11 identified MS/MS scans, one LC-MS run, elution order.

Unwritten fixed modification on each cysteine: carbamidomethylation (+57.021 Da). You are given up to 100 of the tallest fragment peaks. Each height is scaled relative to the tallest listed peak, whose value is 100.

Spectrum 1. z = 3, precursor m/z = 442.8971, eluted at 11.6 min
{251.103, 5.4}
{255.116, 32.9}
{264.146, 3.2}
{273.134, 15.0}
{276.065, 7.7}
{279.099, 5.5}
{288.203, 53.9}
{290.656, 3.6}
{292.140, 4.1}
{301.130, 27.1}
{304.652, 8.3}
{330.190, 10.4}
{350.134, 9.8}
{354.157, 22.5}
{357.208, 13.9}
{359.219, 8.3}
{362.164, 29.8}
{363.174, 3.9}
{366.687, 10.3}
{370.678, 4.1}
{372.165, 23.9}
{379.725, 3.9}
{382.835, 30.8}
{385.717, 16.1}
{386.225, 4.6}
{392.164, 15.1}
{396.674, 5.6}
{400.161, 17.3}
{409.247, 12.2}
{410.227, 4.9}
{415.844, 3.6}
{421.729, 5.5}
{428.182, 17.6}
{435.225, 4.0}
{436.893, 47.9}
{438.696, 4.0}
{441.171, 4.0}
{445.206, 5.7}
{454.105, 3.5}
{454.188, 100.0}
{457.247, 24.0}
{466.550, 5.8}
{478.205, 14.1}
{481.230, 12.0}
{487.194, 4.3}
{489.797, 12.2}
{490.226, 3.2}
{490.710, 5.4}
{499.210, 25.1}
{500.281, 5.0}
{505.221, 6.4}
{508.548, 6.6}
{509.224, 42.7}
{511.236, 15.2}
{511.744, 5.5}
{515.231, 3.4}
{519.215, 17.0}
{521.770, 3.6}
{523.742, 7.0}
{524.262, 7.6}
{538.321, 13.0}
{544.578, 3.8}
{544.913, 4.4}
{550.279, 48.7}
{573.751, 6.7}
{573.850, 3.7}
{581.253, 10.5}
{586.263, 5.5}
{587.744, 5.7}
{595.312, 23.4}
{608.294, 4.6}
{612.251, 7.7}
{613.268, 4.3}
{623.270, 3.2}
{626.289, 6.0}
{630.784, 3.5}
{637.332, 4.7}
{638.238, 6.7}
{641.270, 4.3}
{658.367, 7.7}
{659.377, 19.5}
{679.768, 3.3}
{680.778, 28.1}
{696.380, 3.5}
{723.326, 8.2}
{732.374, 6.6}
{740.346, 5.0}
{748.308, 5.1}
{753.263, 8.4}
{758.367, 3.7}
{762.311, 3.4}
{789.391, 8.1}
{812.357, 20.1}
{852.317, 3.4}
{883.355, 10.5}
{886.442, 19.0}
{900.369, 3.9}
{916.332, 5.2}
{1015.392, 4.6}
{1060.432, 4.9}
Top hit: QVGEAEGRPDLR
ID confidence: 99%
Chemical formula: C54H91N19O20; Bonds covered: 7 of 11; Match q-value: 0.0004; Taxon: Myxococcus xanthus
Matched peaks: y2 at 288.203, y10++ at 550.279, precursor-H2O+++ at 436.893, y8++ at 457.247, b10-H2O++ at 511.236, y6++ at 357.208, y7++ at 421.729, y4 at 500.281, y9++ at 521.770, y6-NH3 at 696.380

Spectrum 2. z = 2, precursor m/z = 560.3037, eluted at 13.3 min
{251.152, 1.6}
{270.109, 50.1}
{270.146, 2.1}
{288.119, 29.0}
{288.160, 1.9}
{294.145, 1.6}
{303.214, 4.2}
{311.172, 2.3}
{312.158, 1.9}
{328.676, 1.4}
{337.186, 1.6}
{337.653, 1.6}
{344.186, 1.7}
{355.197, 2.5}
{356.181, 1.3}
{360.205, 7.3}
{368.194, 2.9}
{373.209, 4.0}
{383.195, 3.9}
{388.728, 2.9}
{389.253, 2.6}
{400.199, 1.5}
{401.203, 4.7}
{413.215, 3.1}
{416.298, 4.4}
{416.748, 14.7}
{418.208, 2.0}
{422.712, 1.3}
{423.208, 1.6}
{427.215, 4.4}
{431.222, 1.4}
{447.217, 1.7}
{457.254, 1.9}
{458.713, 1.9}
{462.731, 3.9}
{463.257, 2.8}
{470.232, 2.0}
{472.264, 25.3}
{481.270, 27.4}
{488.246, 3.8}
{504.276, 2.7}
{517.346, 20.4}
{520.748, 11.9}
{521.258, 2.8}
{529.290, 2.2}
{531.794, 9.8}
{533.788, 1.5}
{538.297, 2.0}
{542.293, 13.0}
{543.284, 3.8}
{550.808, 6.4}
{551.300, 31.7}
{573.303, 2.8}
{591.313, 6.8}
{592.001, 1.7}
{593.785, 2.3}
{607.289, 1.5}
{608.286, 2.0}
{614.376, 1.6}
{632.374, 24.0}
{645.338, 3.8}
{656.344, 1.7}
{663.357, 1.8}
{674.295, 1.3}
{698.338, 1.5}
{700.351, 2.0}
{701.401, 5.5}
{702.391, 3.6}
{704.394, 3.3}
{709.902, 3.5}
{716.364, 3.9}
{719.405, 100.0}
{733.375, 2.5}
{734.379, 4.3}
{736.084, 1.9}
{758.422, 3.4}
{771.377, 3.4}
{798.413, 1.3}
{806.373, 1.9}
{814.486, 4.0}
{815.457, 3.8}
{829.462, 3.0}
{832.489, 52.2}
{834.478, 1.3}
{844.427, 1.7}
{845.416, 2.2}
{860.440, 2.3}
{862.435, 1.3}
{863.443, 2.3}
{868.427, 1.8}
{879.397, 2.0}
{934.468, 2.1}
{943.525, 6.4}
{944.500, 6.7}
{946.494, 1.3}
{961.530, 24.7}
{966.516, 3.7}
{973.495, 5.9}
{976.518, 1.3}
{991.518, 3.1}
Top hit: GTELSDTLRK
ID confidence: 99%
Chemical formula: C46H82N14O18; Bonds covered: 9 of 9; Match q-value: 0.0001; Taxon: Myxococcus xanthus
Matched peaks: y6 at 719.405, y7 at 832.489, b3-H2O at 270.109, precursor-H2O++ at 551.300, b3 at 288.119, y8++ at 481.270, y8-H2O++ at 472.264, y8 at 961.530, y5 at 632.374, y4 at 517.346, y7++ at 416.748, y9++ at 531.794, y6++ at 360.205, y8-NH3 at 944.500, y8-H2O at 943.525, b9 at 973.495, y6-H2O at 701.401, b4 at 401.203, y3 at 416.298, y2 at 303.214, y7-H2O at 814.486, a4 at 373.209, b4-H2O at 383.195, y7-NH3 at 815.457

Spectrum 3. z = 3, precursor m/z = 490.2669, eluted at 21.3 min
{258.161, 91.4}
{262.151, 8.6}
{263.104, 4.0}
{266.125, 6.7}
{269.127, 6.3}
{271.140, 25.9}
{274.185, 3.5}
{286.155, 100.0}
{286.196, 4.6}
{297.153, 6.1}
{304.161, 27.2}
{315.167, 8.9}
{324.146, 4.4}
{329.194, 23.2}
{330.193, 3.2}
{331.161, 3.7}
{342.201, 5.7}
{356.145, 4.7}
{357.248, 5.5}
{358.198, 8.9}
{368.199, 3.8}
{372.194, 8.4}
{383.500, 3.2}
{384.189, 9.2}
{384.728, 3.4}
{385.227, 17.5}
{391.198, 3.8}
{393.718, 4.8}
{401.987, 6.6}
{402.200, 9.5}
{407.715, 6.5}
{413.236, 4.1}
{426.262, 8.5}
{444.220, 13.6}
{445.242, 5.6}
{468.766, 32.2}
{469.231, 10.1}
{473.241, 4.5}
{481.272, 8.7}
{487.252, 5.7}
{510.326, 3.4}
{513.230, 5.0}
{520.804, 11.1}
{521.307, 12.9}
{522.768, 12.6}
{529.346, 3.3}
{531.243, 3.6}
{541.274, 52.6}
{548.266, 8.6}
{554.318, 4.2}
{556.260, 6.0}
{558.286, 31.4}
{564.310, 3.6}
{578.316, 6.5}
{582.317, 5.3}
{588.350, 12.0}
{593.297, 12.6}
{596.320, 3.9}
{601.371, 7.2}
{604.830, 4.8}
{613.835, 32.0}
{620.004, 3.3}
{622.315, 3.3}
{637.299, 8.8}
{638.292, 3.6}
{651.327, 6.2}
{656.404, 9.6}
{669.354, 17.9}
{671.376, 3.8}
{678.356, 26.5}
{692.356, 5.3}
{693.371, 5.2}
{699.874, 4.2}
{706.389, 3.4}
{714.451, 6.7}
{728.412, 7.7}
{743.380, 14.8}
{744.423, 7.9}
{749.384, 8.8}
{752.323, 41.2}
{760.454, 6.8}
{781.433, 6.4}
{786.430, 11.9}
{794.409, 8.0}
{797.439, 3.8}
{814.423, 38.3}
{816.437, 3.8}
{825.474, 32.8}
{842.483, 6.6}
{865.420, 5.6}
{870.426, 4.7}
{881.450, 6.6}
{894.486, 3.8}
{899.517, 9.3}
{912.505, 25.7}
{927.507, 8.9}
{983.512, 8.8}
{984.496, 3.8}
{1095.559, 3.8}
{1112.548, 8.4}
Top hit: LEADKSPEELLPK
ID confidence: 99%
Chemical formula: C65H109N15O23; Bonds covered: 9 of 12; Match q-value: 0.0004; Taxon: Myxococcus xanthus
Matched peaks: y7 at 825.474, y11++ at 613.835, y12++ at 678.356, y8 at 912.505, y12-H2O++ at 669.354, y9++ M+1 at 521.307, y9++ at 520.804, b10-NH3++ at 548.266, b10 at 1112.548, y6 at 728.412, y10++ at 578.316, y3 at 357.248, y11-H2O++ at 604.830, b8 at 870.426, y7++ at 413.236, y8-H2O at 894.486

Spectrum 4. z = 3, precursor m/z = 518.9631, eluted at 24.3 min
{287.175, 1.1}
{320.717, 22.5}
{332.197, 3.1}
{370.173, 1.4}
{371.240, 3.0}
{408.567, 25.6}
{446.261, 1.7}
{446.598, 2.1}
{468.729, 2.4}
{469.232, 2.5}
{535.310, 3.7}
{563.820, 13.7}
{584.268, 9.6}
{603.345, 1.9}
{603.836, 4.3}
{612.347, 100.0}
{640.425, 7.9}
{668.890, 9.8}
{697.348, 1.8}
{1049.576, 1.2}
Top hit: AFLPGSQVDIRPVR
ID confidence: 90%
Chemical formula: C70H115N21O19; Bonds covered: 6 of 13; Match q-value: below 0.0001; Taxon: Myxococcus xanthus
Matched peaks: y11++ at 612.347, y11+++ at 408.567, y5++ at 320.717, y10++ at 563.820, y12++ at 668.890, int(PGSQVD) at 584.268, y5 at 640.425, y11-NH3++ at 603.836, y9++ at 535.310, b3 at 332.197, y3 at 371.240, y12+++ M+1 at 446.598, y11-H2O++ at 603.345, y12+++ at 446.261, int(PGSQ) at 370.173

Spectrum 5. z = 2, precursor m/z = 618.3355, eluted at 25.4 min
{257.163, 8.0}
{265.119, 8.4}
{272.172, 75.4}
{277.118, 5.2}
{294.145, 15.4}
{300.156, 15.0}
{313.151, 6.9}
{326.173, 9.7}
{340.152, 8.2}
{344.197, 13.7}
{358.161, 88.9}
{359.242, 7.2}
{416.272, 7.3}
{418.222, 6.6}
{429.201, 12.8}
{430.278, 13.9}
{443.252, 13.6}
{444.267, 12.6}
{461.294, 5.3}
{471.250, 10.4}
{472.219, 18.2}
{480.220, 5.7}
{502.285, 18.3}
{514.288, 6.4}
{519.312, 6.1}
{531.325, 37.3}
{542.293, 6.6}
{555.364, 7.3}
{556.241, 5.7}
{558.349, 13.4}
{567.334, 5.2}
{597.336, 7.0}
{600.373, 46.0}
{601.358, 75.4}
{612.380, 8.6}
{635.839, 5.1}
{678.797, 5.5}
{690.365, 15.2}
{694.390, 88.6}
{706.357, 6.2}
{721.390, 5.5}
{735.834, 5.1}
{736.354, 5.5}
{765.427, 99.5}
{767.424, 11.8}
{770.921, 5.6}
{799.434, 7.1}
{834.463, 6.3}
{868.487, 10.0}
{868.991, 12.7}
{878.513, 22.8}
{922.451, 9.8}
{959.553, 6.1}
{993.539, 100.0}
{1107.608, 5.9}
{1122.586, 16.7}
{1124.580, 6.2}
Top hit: LEDLAYTAALR
ID confidence: 99%
Chemical formula: C55H90N14O18; Bonds covered: 8 of 10; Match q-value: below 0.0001; Taxon: Myxococcus xanthus
Matched peaks: y9 at 993.539, y7 at 765.427, b3 at 358.161, y6 at 694.390, y5 at 531.325, y8 at 878.513, y10 at 1122.586, int(DLA) at 300.156, y4 at 430.278, a4 at 443.252, int(EDLA) at 429.201, b4 at 471.250, int(YT) at 265.119, b3-H2O at 340.152, y5-H2O++ at 257.163, y3 at 359.242

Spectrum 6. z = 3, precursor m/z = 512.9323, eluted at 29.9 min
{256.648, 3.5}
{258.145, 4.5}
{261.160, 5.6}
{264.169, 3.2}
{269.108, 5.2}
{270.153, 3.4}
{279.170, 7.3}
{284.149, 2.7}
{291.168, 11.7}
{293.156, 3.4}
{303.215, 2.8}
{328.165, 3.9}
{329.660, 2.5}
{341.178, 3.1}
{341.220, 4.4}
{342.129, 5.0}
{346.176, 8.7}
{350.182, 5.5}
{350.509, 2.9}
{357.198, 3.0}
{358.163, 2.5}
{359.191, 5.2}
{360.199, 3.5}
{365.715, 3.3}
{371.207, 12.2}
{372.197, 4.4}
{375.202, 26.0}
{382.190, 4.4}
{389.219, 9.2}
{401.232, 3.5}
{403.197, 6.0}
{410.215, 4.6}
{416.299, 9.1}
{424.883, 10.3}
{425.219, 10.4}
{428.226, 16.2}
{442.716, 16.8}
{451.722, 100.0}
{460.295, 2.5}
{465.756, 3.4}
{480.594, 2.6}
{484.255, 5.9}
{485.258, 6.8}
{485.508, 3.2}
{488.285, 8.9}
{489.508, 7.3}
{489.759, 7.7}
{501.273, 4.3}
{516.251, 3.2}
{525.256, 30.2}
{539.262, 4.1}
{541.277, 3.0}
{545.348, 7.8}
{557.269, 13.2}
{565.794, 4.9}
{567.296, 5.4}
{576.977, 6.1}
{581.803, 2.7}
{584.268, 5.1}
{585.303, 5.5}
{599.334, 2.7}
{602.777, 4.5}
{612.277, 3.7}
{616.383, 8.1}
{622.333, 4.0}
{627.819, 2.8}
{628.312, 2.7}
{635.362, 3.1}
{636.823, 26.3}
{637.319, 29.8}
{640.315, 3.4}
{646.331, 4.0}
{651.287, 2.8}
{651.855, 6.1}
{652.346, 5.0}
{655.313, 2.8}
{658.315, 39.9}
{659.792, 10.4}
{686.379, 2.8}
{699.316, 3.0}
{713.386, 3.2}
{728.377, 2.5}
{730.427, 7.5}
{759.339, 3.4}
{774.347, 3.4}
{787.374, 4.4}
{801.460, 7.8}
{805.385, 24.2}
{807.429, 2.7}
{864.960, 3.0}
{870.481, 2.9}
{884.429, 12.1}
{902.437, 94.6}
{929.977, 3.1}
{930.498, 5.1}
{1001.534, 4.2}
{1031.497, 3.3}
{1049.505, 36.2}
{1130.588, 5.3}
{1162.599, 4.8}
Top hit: FVQIFPFTEHSGK
ID confidence: 99%
Chemical formula: C74H105N17O19; Bonds covered: 8 of 12; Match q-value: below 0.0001; Taxon: Myxococcus xanthus
Matched peaks: y8++ at 451.722, y8 at 902.437, y6 at 658.315, y9 at 1049.505, y9++ at 525.256, y11-NH3++ at 637.319, y11-H2O++ at 636.823, b3 at 375.202, y7 at 805.385, y8-H2O++ at 442.716, y4 at 428.226, y5 at 557.269, y8-H2O at 884.429, y3 at 291.168, int(QIF) at 389.219, b4 at 488.285, int(PFT) at 346.176, y7++ at 403.197, int(IF) at 261.160, y10 at 1162.599, y4-H2O at 410.215, int(VQI) at 341.220, y7-H2O at 787.374, y5-H2O at 539.262, int(PFT-H2O) at 328.165, int(PFTEH) at 612.277, y9-H2O at 1031.497, y9-H2O++ at 516.251, b5 at 635.362, y10++ at 581.803, y6++ at 329.660, a4 at 460.295

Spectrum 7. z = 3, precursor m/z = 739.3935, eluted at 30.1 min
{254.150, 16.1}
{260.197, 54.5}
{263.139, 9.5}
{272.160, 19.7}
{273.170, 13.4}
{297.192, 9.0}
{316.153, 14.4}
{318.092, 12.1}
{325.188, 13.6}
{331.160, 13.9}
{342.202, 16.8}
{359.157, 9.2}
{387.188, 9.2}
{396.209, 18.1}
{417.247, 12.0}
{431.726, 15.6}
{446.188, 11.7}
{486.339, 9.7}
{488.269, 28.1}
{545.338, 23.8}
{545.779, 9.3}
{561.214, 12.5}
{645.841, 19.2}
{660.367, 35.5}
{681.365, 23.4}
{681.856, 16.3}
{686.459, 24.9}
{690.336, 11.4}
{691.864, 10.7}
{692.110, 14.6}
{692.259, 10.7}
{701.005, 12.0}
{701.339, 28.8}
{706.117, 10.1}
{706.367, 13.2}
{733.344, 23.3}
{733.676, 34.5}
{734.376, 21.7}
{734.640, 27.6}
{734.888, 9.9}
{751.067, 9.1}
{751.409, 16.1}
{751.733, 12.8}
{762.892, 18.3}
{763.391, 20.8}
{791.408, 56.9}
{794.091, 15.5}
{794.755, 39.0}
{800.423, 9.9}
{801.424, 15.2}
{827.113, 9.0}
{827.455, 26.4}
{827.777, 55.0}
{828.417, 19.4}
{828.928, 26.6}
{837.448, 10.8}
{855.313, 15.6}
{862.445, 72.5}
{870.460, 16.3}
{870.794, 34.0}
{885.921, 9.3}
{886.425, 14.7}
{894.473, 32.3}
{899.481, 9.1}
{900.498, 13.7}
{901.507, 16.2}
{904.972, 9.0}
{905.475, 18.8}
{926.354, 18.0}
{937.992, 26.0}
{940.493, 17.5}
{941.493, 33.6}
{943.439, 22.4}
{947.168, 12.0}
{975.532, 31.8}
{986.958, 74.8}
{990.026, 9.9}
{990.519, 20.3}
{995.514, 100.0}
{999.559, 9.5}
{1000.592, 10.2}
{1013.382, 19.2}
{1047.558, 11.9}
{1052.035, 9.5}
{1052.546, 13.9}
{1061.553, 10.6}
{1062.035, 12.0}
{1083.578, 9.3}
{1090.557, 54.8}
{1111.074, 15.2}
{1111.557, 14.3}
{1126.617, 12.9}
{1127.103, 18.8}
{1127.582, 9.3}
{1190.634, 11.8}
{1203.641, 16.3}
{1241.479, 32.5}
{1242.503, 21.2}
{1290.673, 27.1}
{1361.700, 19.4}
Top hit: LIDFANERGGDDNITVIVVR
ID confidence: 90%
Chemical formula: C96H158N28O32; Bonds covered: 6 of 19; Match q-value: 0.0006; Taxon: Myxococcus xanthus
Matched peaks: y18++ at 995.514, b8-H2O at 941.493, y15++ at 828.928, y17++ at 937.992, y6 at 686.459, y14-NH3++ at 763.391, b3 at 342.202, y10-NH3 at 1126.617, y4 at 486.339, y19++ at 1052.035
Probable second peptide in the scan: DKSDDMYASIDLAMDKIER, charge 3, m/z 739.35; its peaks: b3 at 331.160, y3 at 417.247, b4 at 446.188, y4 at 545.338, b5 at 561.214, y5 at 660.367, b6 at 692.259, y6 at 791.408, b7 at 855.313, y7 at 862.445, b8 at 926.354, y8 at 975.532, b9 at 1013.382, y9 at 1090.557, y10 at 1203.641, y11 at 1290.673, y12 at 1361.700

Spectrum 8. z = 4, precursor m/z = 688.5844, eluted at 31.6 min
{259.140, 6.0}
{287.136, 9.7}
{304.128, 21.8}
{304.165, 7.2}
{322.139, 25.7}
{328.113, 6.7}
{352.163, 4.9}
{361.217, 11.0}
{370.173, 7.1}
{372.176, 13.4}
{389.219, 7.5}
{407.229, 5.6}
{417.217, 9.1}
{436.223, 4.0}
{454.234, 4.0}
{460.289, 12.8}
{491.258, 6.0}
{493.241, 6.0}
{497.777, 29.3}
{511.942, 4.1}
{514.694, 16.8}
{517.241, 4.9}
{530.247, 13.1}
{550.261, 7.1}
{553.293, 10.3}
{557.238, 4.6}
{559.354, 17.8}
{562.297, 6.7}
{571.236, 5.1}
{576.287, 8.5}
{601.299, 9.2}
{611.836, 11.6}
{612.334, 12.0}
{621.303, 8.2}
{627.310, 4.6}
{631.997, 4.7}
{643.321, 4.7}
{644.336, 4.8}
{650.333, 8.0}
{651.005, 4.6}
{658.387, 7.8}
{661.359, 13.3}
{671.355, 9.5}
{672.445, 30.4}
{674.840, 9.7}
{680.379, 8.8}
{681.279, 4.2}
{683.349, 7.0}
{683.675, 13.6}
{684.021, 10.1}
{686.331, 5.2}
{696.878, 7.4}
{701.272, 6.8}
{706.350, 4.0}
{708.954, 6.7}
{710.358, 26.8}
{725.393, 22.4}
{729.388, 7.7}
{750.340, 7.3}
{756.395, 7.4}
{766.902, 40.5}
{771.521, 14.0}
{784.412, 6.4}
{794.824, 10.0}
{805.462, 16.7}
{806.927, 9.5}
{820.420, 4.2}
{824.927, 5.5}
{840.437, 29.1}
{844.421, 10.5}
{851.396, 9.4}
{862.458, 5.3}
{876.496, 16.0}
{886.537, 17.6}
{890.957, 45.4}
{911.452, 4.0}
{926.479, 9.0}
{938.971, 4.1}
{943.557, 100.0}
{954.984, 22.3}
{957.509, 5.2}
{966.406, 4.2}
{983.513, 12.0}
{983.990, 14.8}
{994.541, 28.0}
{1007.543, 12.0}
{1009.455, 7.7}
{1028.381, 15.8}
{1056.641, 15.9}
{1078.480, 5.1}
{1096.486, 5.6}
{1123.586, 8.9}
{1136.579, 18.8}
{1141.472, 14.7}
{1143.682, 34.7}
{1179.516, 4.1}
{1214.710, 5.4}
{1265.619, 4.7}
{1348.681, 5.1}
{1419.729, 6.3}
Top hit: MMGHELPDDLYGAVVEPLGHVSAASR
ID confidence: 90%
Chemical formula: C119H187N33O38S2; Bonds covered: 9 of 25; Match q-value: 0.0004; Taxon: Myxococcus xanthus
Matched peaks: y10++ at 497.777, y10 at 994.541, y7-NH3 at 710.358, y15++ at 725.393, y13++ at 661.359, y12++ M+1 at 612.334, y12++ at 611.836, y11-H2O++ at 553.293, y16++ at 806.927, y11 at 1123.586, y14++ at 696.878, y11++ at 562.297, y8 at 784.412, y5 at 491.258, b6-H2O at 681.279
Probable second peptide in the scan: YASIGDVIVVSVR, charge 2, m/z 689.39; its peaks: b3 at 322.139, y4 at 460.289, y5 at 559.354, y6 at 672.445, y8 at 886.537, y9 at 943.557, y10 at 1056.641, y11 at 1143.682, y12 at 1214.710

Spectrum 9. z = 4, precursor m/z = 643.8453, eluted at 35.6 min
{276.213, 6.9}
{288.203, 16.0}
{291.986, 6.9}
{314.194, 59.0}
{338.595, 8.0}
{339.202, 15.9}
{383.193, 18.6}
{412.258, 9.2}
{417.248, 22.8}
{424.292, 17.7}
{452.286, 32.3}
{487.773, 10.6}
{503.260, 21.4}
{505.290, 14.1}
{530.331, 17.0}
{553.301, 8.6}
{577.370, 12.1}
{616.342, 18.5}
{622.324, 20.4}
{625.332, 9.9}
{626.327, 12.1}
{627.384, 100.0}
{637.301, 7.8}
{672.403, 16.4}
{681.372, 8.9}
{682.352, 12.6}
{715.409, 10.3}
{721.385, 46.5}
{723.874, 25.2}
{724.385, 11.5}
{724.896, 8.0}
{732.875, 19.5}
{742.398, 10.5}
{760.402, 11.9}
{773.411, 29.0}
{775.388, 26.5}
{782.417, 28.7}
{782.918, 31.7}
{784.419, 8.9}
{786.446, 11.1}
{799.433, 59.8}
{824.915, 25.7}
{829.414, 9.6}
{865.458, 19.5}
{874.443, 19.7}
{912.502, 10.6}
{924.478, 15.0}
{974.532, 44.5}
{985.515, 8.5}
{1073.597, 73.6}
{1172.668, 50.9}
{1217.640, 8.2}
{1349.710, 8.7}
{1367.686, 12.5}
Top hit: VPPALVGYIEAHGTGTPLGDPIELR
ID confidence: 90%
Chemical formula: C117H186N30O35; Bonds covered: 10 of 24; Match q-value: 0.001; Taxon: Myxococcus xanthus
Matched peaks: y5 at 627.384, y7 at 799.433, y5++ at 314.194, b16++ M+1 at 782.918, b16-H2O++ at 773.411, b16++ at 782.417, y3 at 417.248, int(PLGD) at 383.193, y4 at 530.331, y2 at 288.203, y9++ at 505.290, y12-NH3++ at 626.327, b6 at 577.370, y22+++ at 760.402, y6-H2O at 724.385, y8 at 912.502, y6 at 742.398

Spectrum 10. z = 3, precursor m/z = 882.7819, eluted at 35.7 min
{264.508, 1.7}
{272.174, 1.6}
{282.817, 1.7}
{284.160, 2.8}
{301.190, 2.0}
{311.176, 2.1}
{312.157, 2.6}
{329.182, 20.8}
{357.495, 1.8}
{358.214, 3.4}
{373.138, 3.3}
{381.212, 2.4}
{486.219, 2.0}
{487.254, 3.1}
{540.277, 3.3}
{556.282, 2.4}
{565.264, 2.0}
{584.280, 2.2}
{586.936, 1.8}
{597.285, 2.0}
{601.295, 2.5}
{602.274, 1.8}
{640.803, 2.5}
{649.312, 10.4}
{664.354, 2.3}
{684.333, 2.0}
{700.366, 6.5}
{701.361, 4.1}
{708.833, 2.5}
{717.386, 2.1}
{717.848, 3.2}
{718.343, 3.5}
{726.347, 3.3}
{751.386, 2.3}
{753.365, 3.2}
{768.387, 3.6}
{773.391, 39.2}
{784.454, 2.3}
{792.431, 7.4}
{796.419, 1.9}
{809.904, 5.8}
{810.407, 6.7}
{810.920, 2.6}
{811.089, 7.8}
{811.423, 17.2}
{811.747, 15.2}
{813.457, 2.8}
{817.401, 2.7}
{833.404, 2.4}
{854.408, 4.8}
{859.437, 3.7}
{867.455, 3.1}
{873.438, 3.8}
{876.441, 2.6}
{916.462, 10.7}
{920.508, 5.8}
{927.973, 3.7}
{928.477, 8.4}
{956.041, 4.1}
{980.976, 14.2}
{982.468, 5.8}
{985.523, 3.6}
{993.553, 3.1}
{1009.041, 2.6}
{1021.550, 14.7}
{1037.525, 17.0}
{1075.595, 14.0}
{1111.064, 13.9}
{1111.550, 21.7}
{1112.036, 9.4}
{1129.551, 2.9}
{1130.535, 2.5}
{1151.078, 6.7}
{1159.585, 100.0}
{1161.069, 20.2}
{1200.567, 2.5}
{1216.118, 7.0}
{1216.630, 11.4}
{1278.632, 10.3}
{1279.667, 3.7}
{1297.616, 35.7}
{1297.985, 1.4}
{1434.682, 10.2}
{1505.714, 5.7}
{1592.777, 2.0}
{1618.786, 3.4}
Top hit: TNLPFLENVLAHPAFQQGETYTR
ID confidence: 99%
Chemical formula: C120H180N32O36; Bonds covered: 17 of 22; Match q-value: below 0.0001; Taxon: Myxococcus xanthus
Matched peaks: y20++ at 1159.585, y20+++ at 773.391, y11 at 1297.616, b3 at 329.182, y21+++ M+1 at 811.423, y18++ at 1037.525, y17++ at 980.976, y19++ at 1111.064, y21++ M+1 at 1216.630, y16++ at 916.462, y11++ at 649.312, y12 at 1434.682, y21+++ at 811.089, y21++ at 1216.118, y20-NH3++ at 1151.078, y14++ M+1 at 810.407, int(PFLENV) at 700.366, y8 at 982.468, y14++ at 809.904, y13 at 1505.714, y7 at 854.408, y15++ at 859.437, y12++ M+1 at 718.343, y14 at 1618.786, int(LPF) at 358.214, y6 at 726.347, y4 at 540.277, y13++ at 753.365, y12++ at 717.848, int(PFLE) at 487.254, b3-NH3 at 312.157, int(PFLEN) at 601.295, y12-H2O++ at 708.833, y11-NH3++ at 640.803, y10 at 1200.567, b5-NH3 at 556.282, b3-H2O at 311.176, a3 at 301.190, y9++ at 565.264

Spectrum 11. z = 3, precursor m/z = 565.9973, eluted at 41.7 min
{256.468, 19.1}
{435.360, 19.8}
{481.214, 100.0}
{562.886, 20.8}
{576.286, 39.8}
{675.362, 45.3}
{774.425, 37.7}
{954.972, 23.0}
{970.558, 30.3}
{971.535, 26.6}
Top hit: VTVAELLPVVVTWNR
ID confidence: 90%
Chemical formula: C79H130N20O21; Bonds covered: 4 of 14; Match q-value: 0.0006; Taxon: Myxococcus xanthus
Matched peaks: y5 at 675.362, y4 at 576.286, y6 at 774.425, y8 at 970.558

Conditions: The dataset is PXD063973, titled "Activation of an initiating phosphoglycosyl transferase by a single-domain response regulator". The sample was taken from Myxococcus xanthus DK 1622. The sample: strain: DK1622 background; material: cells. Cleavage enzyme: trypsin. The instrument in this experiment was Orbitrap Exploris 480; ions were fragmented by HCD.